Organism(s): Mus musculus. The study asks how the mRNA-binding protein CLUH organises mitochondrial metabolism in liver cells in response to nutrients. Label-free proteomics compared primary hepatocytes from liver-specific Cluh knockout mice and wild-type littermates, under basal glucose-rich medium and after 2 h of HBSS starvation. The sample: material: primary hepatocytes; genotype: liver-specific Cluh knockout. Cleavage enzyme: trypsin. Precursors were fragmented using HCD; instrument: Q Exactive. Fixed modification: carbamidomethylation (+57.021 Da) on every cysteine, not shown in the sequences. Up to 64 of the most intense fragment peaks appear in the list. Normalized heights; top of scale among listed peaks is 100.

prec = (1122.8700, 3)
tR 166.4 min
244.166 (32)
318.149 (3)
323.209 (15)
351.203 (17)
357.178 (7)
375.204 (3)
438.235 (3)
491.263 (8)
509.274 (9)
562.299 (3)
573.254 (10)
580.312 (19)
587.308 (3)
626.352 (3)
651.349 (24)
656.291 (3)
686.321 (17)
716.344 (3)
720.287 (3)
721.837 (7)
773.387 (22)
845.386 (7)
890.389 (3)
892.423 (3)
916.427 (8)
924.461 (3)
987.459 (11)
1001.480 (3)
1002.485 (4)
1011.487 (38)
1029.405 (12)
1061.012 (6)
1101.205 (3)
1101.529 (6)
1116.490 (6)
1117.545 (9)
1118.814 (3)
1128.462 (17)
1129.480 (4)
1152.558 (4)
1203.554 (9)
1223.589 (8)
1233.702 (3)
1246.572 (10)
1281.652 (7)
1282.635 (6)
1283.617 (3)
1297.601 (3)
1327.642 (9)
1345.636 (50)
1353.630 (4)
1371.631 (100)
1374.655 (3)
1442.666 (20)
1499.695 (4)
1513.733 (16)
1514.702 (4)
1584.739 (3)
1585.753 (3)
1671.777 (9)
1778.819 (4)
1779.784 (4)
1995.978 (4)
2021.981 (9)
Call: IQDVGLM[Oxidation]PMGGMVPGPVSAAAPASEAAEEEDVPK
Match confidence: 0.99
Modifications: oxidation on M7
Formula: C143H232N36O51S3
Precursor error: +1.6 ppm
Intensity explained: 71%
Bond coverage: 20 of 33
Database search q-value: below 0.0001
From protein: Large ribosomal subunit protein bL12m (Mrpl12, Q9DB15)
Position in protein: 93-126
Measured neutral mass: 3365.588 Da
Residues whose order the peaks leave open: I1-D3, V4-L6, P8-M9, G10-M12, P16-V17, P22-A23, E30-V32, P33-K34
Peak identities: 1371.63: y13, 1345.64: b13, 1011.49: y21++, 244.17: y2, 773.39: b7, 1442.67: b14, 351.20: internal VPGP, 686.32: y13++, 987.46: y9, 573.25: internal PMGGMV, 1246.57: b12, 1671.78: y17, 509.27: internal PGPVSA, 2021.98: y21, 1117.55: y23-H2O++, 1203.55: y11, 1327.64: b13-H2O, 916.43: y8, 845.39: y7, 357.18: b3, 721.84: y14++, 1061.01: y22++, 1116.49: y10, 1353.63: y13-H2O, 1499.70: b15, 1995.98: b21, 1002.49: y21-H2O++, 1585.75: y16 iso1, 1297.60: y27++, 438.24: b4-H2O, 587.31: y5, 626.35: b6, 1584.74: y16, 716.34: y6, 318.15: internal GLM[Oxidation], 1001.48: b9